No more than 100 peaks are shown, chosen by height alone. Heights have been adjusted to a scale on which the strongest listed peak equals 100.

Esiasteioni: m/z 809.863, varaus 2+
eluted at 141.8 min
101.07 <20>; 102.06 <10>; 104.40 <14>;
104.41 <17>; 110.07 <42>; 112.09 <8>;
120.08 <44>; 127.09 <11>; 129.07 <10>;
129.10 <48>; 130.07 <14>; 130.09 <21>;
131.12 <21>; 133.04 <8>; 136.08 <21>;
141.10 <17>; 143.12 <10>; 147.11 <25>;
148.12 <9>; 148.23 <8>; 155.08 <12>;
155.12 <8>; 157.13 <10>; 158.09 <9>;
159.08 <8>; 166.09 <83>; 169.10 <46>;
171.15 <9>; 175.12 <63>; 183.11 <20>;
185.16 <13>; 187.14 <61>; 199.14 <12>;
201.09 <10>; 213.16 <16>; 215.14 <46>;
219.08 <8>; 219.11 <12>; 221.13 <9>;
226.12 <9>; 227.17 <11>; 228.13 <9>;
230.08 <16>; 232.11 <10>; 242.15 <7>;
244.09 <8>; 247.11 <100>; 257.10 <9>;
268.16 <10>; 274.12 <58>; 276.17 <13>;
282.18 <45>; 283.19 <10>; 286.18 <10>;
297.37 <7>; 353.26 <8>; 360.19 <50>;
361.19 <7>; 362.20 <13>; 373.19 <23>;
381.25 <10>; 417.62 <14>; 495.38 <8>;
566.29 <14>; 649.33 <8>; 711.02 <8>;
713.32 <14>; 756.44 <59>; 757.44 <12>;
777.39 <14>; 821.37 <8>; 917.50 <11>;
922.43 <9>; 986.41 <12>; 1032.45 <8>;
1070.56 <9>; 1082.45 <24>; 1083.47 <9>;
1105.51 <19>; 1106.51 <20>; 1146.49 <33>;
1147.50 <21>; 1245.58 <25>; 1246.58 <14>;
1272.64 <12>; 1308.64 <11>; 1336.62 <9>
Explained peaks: 147.11: y1+, 362.20: y4+, 566.29: y6+, 713.32: y7+, 986.41: y10+, 247.11: b2+, 360.19: b3+, 129.10: y1-H2O+, 130.09: y1-NH3+, 649.33: y7-CH4SO+, 821.37: y9-CH4SO+, 1082.45: y11-CH4SO+, 183.11: b2-CH4SO+, 219.11: a2+, 120.08: imm. F, 133.04: imm. C(cam), 361.19: b3+ isotope
First choice: VM[Oxidation]LLC[Carbamidomethyl]TGDM[Oxidation]GFGSAK - 99%
Monoisotopic mass: 1617.7201 Da | Intensity explained: 25% | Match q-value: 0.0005 | Organism: Bordetella bronchiseptica | Precursor neutral mass: 1617.711 Da

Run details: The sample was obtained from Bordetella bronchiseptica. Sample details: material: cells; medium: Stainer-Scholte medium. The peptides result from digestion with trypsin. The data come from Q Exactive.